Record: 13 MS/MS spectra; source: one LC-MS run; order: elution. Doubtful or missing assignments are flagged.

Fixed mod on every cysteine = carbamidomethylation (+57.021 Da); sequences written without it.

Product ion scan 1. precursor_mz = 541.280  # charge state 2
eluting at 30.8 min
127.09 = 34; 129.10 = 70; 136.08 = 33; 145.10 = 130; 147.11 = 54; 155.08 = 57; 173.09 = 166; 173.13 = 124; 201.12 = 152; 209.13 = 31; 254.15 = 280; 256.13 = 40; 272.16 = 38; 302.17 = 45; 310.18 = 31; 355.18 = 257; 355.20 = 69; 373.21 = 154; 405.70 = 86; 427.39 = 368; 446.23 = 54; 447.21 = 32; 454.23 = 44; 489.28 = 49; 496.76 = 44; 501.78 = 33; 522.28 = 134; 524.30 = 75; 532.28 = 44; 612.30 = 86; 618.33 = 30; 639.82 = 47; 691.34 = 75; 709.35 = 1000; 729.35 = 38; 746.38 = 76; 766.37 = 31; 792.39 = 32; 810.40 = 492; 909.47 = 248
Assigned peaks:
147.11 → y1
310.18 → y2
454.23 → y4
612.30 → y6
709.35 → y7
355.18 → y7(2+)
810.40 → y8
405.70 → y8(2+)
909.47 → y9
173.09 → b2
272.16 → b3
373.21 → b4
129.10 → y1-H2O
691.34 → y7-H2O
792.39 → y8-H2O
446.23 → y9-H2O(2+)
496.76 → y10-H2O(2+)
155.08 → b2-H2O
254.15 → b3-H2O
355.20 → b4-H2O
145.10 → a2
532.28 → parent-H2O(2+)
173.13 → internal TV-CO
201.12 → internal TV
256.13 → internal PAS
302.17 → internal TVT
136.08 → imm Y
Leading candidate: ATVTPASGSYK, 99%
Formula: C47H76N12O17
Calculated monoisotopic mass: 1080.5451 Da
Explained intensity: 80%
Precursor neutral mass: 1080.545 Da

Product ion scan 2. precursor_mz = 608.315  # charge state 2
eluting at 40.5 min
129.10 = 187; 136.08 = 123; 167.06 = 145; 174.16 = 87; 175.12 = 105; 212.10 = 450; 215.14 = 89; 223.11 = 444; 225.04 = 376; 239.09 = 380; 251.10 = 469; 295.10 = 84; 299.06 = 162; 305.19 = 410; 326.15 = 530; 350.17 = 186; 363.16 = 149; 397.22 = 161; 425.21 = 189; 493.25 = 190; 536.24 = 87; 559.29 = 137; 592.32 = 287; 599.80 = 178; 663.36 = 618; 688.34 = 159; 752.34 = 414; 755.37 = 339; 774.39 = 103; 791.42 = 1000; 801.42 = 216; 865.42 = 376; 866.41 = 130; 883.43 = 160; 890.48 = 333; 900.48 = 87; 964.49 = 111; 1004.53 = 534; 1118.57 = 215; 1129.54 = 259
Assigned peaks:
175.12 → y1
493.25 → y4
592.32 → y5
663.36 → y6
791.42 → y7
890.48 → y8
1004.53 → y9
1118.57 → y10
212.10 → b2
326.15 → b3
425.21 → b4
774.39 → y7-NH3
536.24 → b5-NH3
397.22 → a4
599.80 → parent-NH3(2+)
Leading candidate: PNNVQAVNFGR, 99%
Formula: C52H82N18O16
Calculated monoisotopic mass: 1214.6156 Da
Explained intensity: 47%
Precursor neutral mass: 1214.615 Da

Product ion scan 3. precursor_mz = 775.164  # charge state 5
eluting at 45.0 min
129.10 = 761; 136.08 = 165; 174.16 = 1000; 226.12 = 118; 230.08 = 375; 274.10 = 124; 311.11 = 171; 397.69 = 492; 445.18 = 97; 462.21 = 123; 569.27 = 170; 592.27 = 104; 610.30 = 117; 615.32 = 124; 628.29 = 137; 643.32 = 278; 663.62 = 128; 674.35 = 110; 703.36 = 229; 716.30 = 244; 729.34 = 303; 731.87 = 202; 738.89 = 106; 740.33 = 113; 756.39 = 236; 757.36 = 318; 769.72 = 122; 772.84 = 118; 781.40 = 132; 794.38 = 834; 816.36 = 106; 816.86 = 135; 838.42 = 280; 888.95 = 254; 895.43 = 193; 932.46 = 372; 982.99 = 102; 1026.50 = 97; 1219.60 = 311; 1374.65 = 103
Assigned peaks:
569.27 → y5
794.38 → y7
397.69 → y7(2+)
895.43 → y8
1219.60 → y11
610.30 → y11(2+)
674.35 → y12(2+)
731.87 → y13(2+)
781.40 → y14(2+)
838.42 → y15(2+)
888.95 → y16(2+)
932.46 → y17(2+)
982.99 → y18(2+)
1026.50 → y19(2+)
311.11 → b2
716.30 → b12(2+)
772.84 → b13(2+)
816.36 → b14(2+)
226.12 → internal PQ
274.10 → internal SGE
136.08 → imm Y
816.86 → b14(2+) isotope
Leading candidate: YM[Oxidation]SYSGAQHYVQISGESTSTNVDKPQVTPQSGSYR at M+3, 90%
Formula: C165H250N46O60S
Calculated monoisotopic mass: 3867.7646 Da
Explained intensity: 51%
Precursor neutral mass: 3870.784 Da (M+3 peak)

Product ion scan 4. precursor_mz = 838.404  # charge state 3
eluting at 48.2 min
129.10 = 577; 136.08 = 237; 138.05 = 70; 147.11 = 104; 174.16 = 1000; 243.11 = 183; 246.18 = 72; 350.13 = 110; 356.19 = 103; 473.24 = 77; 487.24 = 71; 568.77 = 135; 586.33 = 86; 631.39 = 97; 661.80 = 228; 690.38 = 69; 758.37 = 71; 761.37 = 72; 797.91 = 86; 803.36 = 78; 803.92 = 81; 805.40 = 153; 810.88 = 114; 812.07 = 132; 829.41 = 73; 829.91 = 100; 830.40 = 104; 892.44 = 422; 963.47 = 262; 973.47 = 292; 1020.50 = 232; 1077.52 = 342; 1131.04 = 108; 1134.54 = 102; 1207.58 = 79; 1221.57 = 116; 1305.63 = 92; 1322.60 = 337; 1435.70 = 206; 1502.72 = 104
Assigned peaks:
147.11 → y1
246.18 → y2
690.38 → y7
805.40 → y8
892.44 → y9
963.47 → y10
1077.52 → y11
1305.63 → y13
803.36 → b6
973.47 → b8
487.24 → b8(2+)
568.77 → b9(2+)
1207.58 → b10
1322.60 → b11
661.80 → b11(2+)
1435.70 → b12
810.88 → b14(2+)
129.10 → y1-H2O
473.24 → y10-H2O(2+)
350.13 → internal YAD
356.19 → internal AGQV
136.08 → imm Y
Leading candidate: YQREPEGLYADLNASDTSAGQVK at M+1, 99%
Formula: C107H166N30O40
Calculated monoisotopic mass: 2511.1878 Da
Explained intensity: 60%
Precursor neutral mass: 2512.190 Da (M+1 peak)

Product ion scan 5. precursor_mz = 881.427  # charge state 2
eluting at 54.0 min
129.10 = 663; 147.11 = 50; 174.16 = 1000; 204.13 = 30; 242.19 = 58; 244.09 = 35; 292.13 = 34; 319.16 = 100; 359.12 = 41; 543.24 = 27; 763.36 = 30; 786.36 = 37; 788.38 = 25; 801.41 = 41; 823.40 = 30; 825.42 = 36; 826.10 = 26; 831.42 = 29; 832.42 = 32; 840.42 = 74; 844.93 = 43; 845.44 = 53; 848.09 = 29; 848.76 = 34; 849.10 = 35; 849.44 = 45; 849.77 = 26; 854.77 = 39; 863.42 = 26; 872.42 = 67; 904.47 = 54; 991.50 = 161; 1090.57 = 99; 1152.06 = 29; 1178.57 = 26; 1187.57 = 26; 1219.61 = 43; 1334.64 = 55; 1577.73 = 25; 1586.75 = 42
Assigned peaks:
147.11 → y1
204.13 → y2
319.16 → y3
904.47 → y9
991.50 → y10
1090.57 → y11
1219.61 → y12
1334.64 → y13
1577.73 → y16
543.24 → b6
129.10 → y1-H2O
872.42 → parent-H2O(2+)
244.09 → internal ADG
359.12 → internal DGAD
Leading candidate: LADGADEVSSGLNTLN[Deamidated]GK, 98%
Formula: C72H120N20O31
Calculated monoisotopic mass: 1760.8428 Da
Explained intensity: 43%
Precursor neutral mass: 1760.839 Da

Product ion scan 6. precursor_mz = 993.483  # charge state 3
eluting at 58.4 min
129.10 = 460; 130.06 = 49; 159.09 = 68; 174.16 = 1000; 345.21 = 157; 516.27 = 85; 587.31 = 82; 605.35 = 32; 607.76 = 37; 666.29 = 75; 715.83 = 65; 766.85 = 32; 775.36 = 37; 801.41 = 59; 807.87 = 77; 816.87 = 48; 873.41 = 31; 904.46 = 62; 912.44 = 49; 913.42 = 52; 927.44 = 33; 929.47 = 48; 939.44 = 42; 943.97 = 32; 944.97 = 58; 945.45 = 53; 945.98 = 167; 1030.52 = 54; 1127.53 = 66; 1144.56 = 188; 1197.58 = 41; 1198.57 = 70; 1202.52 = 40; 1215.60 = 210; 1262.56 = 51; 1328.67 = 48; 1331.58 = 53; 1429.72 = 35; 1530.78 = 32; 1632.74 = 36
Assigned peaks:
345.21 → y3
516.27 → y5
587.31 → y6
801.41 → y8
929.47 → y9
1030.52 → y10
1144.56 → y11
1215.60 → y12
1328.67 → y13
1429.72 → y14
1530.78 → y15
1262.56 → b10
775.36 → b13(2+)
129.10 → y1-H2O
912.44 → y9-NH3
1127.53 → y11-NH3
1197.58 → y12-H2O
1198.57 → y12-NH3
939.44 → b8-H2O
1331.58 → b11-H2O
666.29 → b11-H2O(2+)
715.83 → b12-H2O(2+)
1632.74 → b14-H2O
816.87 → b14-H2O(2+)
873.41 → b15-H2O(2+)
159.09 → imm W
Leading candidate: VYVHWNTGSW[Dioxidation]SVTTIANTQDVAGNPTK, 30%; or VYVHW[Dioxidation]NTGSWSVTTIANTQDVAGNPTK, 10%
These differ only in where the modification sits.
Precursor neutral mass: 2977.427 Da

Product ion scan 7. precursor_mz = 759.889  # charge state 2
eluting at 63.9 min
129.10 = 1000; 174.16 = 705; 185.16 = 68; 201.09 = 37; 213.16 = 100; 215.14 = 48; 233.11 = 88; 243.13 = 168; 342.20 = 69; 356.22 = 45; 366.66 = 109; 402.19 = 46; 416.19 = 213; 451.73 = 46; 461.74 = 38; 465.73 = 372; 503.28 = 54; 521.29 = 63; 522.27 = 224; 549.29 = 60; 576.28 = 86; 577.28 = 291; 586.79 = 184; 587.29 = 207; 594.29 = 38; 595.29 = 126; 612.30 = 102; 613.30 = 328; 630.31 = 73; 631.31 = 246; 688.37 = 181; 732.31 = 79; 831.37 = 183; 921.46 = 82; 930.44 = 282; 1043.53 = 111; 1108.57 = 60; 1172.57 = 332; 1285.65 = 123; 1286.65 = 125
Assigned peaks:
233.11 → y2
732.31 → b7
366.66 → b7(2+)
831.37 → b8
416.19 → b8(2+)
930.44 → b9
465.73 → b9(2+)
1043.53 → b10
522.27 → b10(2+)
1172.57 → b11
586.79 → b11(2+)
1285.65 → b12
1108.57 → b11-CH4SO
342.20 → internal VLE
356.22 → internal LEL
587.29 → b11(2+) isotope
1286.65 → b12 isotope
Leading candidate: RGDGAQM[Oxidation]VVLELVD at M+1, 80%
Precursor neutral mass: 1517.763 Da (M+1 peak)

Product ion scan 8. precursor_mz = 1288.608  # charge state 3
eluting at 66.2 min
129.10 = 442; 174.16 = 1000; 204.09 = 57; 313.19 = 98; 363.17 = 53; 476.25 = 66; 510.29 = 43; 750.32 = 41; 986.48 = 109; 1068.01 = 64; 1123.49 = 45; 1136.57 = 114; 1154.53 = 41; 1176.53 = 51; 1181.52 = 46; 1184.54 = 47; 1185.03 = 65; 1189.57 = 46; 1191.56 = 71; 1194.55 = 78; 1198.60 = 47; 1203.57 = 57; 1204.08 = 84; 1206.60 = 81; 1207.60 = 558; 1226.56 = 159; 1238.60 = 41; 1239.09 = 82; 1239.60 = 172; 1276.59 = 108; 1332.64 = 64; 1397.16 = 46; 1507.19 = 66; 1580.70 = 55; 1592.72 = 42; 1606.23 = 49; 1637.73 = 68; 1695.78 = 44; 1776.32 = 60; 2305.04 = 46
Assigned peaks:
510.29 → y4
986.48 → y19(2+)
1068.01 → y20(2+)
1226.56 → y23(2+)
1332.64 → y25(2+)
1397.16 → y26(2+)
1507.19 → y28(2+)
1580.70 → y29(2+)
1637.73 → y30(2+)
313.19 → b3
476.25 → b4
2305.04 → b21
129.10 → y1-H2O
1181.52 → b10-H2O
363.17 → internal AQY
Leading candidate: IAQYLNM[Oxidation]GYELVSDDYPTSGAVFDKDGSTQAYTVK at M+1, 90%
Formula: C171H256N40O60S
Calculated monoisotopic mass: 3861.7931 Da
Explained intensity: 32%
Precursor neutral mass: 3862.802 Da (M+1 peak)

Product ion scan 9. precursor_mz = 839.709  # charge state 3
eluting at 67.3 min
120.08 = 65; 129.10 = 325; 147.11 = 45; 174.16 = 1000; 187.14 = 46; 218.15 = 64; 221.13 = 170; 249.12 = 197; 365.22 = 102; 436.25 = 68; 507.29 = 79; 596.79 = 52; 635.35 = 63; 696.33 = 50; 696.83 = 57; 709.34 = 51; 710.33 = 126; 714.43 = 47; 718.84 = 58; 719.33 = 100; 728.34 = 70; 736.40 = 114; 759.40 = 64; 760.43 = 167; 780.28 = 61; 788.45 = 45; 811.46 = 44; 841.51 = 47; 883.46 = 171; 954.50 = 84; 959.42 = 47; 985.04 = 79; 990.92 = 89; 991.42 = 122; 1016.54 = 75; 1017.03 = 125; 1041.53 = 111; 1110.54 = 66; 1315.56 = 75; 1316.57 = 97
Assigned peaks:
147.11 → y1
218.15 → y2
365.22 → y3
436.25 → y4
507.29 → y5
635.35 → y6
736.40 → y7
883.46 → y8
954.50 → y9
1041.53 → y10
990.92 → y17(2+)
1315.56 → b11
129.10 → y1-H2O
780.28 → internal PYEQM[Oxidation]D
120.08 → imm F
991.42 → y17(2+) isotope
1316.57 → b11 isotope
Leading candidate: TYLGTPYEQM[Oxidation]DCSAFTQAAFAK at M+1, 99%
Formula: C111H162N26O37S2
Calculated monoisotopic mass: 2515.1036 Da
Explained intensity: 38%
Precursor neutral mass: 2516.105 Da (M+1 peak)

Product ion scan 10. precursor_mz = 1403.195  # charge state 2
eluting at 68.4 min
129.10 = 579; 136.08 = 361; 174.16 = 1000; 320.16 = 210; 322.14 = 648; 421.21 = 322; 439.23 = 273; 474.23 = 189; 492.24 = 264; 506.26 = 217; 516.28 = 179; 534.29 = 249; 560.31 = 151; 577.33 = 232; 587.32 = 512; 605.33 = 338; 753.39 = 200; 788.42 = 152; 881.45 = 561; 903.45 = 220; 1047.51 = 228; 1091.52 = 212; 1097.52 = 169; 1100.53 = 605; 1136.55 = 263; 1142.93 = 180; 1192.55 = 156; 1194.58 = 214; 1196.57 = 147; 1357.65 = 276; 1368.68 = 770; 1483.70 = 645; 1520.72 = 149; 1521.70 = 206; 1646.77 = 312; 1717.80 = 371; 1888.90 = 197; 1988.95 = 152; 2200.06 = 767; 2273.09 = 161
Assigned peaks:
439.23 → y3
753.39 → y7
881.45 → y8
1097.52 → y10
1368.68 → y13
1483.70 → y14
1646.77 → y15
1717.80 → y16
1988.95 → y19
2200.06 → y21
1100.53 → y21(2+)
322.14 → b3
421.21 → b4
534.29 → b5
605.33 → b6
1091.52 → y21-H2O(2+)
516.28 → b5-H2O
587.32 → b6-H2O
577.33 → a6
320.16 → internal GYV
136.08 → imm Y
Leading candidate: TGYVLAPNTGLAYN[Deamidated]GTLTDQGGTVTYR at M+1, 90%
Formula: C123H190N32O43
Calculated monoisotopic mass: 2803.3665 Da
Explained intensity: 62%
Precursor neutral mass: 2804.375 Da (M+1 peak)

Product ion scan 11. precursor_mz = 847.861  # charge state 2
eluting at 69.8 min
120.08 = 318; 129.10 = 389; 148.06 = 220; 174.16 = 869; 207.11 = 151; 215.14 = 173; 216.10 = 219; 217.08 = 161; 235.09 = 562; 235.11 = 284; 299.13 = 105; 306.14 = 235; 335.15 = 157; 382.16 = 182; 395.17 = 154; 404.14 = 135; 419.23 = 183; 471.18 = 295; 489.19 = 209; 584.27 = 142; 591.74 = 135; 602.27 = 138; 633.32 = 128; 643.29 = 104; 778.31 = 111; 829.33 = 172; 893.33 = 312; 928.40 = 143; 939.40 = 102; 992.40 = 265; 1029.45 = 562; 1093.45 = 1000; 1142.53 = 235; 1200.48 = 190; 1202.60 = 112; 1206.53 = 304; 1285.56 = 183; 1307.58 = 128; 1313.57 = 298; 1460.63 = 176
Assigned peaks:
148.06 → y1
235.09 → y2
382.16 → y3
893.33 → y7
992.40 → y8
1093.45 → y9
1206.53 → y10
1307.58 → y11
489.19 → b5
602.27 → b6
939.40 → b9
1200.48 → b11
1313.57 → b12
1460.63 → b13
217.08 → y2-H2O
829.33 → y7-CH4SO
928.40 → y8-CH4SO
1029.45 → y9-CH4SO
1142.53 → y10-CH4SO
471.18 → b5-H2O
584.27 → b6-H2O
1285.56 → a12
207.11 → internal FS-CO
215.14 → internal TI
216.10 → internal TN
235.11 → internal FS
120.08 → imm F
Leading candidate: GDTNTITVDNM[Oxidation]IFSE with a sodium ion in place of a proton (+21.982 Da); the site is not settled, 90%
Precursor neutral mass: 1693.707 Da

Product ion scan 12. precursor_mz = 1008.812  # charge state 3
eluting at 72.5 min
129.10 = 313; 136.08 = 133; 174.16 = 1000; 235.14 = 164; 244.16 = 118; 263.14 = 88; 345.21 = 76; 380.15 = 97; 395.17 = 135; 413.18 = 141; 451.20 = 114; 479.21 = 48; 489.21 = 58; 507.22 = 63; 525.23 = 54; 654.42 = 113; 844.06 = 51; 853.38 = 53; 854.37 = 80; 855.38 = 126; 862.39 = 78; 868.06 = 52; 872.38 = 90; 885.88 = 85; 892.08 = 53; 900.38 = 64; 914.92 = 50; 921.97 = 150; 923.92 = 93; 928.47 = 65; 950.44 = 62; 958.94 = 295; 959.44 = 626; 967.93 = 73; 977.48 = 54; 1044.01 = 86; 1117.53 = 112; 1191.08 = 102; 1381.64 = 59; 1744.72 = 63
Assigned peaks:
244.16 → y2
345.21 → y3
654.42 → y6
921.97 → y17(2+)
1044.01 → y19(2+)
1117.53 → y20(2+)
1191.08 → y21(2+)
263.14 → b2
479.21 → b4
129.10 → y1-H2O
977.48 → y18-H2O(2+)
235.14 → a2
380.15 → internal YTD
136.08 → imm Y
Leading candidate: VYTDYFFDEPAYNTHDGGYIPLVTPK at M+2, 90%
Formula: C143H196N30O43
Calculated monoisotopic mass: 3021.4073 Da
Explained intensity: 31%
Precursor neutral mass: 3023.414 Da (M+2 peak)

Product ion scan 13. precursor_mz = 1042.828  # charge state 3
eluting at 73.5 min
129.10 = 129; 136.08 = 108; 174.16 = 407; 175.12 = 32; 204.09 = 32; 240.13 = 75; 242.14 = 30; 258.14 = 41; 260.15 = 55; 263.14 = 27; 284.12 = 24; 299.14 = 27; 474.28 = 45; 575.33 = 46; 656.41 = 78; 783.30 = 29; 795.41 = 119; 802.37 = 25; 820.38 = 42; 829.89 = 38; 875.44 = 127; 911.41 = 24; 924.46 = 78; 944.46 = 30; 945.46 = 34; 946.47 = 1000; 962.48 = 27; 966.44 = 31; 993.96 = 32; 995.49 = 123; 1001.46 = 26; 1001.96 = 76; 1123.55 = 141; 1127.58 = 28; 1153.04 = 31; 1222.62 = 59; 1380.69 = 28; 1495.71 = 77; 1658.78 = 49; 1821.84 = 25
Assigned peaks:
175.12 → y1
474.28 → y3
575.33 → y4
795.41 → y6
924.46 → y7
995.49 → y8
1123.55 → y9
1222.62 → y10
1380.69 → y12
1495.71 → y13
1658.78 → y14
829.89 → y14(2+)
1821.84 → y15
911.41 → y15(2+)
1153.04 → y20(2+)
258.14 → b3
820.38 → b8
240.13 → b3-H2O
802.37 → b8-H2O
284.12 → internal PGE
136.08 → imm Y
Leading candidate: ASVVGEYNPGETVYYN[Deamidated]GTVQAEGYTWLR at M+2, 90%
Formula: C141H202N34O47
Calculated monoisotopic mass: 3123.4462 Da
Explained intensity: 36%
Precursor neutral mass: 3125.462 Da (M+2 peak)

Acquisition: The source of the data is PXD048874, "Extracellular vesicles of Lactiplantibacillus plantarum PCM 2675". Sample details: organism: Lactiplantibacillus plantarum; strain: PCM 2675; material: extracellular vesicles; medium: MRS agar. For digestion, trypsin was used. Instrument: Q Exactive HF.